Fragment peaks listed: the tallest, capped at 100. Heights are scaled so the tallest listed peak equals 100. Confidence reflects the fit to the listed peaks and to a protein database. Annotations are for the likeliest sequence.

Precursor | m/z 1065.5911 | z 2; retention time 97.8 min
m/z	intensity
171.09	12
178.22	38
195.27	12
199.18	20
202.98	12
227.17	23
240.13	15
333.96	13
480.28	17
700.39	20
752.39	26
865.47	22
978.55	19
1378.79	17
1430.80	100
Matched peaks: 480.28 -> y4; 752.39 -> y7 +GTN; 865.47 -> y8 +L; 978.55 -> y9 +I; 1430.80 -> y13; 227.17 -> b2 +LL; 700.39 -> b6; 1378.79 -> b12; 199.18 -> a2
Peptide call: LLESEKPNLQILGTNSFVK
Confidence: 0.90
Also possible: none in contention
Mods: none
Error: -2.6 ppm
Bonds covered: 6 of 18
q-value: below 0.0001
Protein: Protein EFR3 homolog B (EFR3B, Q9Y2G0)
Species: Homo sapiens
Precursor neutral mass: 2129.168 Da

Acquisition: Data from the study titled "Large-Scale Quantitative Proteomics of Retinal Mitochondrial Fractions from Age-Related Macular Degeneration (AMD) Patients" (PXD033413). The sample originates from Homo sapiens. Sample conditions: material: retinal pigment epithelium, organelle-enriched fraction; clinical group: no AMD (Minnesota Grading System stage 1). Enzyme: trypsin. Source instrument: Orbitrap Fusion Lumos.